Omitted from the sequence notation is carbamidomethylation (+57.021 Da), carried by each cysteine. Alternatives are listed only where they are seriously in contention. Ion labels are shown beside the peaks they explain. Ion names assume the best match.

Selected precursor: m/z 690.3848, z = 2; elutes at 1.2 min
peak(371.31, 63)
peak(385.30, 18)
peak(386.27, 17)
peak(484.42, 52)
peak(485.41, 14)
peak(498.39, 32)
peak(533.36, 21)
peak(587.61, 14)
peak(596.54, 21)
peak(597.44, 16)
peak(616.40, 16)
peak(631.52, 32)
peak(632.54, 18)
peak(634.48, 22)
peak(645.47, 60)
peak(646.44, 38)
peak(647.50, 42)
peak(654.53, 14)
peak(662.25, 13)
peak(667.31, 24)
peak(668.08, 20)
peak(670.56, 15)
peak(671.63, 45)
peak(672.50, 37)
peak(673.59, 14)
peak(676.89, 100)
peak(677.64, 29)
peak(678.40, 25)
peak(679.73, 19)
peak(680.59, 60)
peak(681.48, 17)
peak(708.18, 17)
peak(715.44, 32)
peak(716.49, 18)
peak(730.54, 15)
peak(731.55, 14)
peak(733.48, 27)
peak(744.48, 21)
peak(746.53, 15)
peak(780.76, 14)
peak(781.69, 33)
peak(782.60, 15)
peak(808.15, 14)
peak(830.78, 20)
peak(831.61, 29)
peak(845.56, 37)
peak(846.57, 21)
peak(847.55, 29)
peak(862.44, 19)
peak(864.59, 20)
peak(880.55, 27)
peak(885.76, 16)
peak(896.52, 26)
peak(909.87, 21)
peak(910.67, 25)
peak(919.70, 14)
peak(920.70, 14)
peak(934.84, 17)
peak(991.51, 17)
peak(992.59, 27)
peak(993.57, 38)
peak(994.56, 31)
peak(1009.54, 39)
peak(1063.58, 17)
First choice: not identified
Observed mass: 1378.755 Da

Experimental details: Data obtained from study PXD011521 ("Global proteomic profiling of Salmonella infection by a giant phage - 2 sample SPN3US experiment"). Cells pelleted and boiled in SDS buffer; SDS-PAGE with six gel slices per lane; TCEP reduction, iodoacetamide alkylation, trypsin digestion; label-free HPLC-ESI-MS/MS on an LTQ Orbitrap Velos Pro. Protein digestion was performed with trypsin. Measured on LTQ Orbitrap Velos. Fragments were measured at unit resolution, so match them within 0.5 m/z.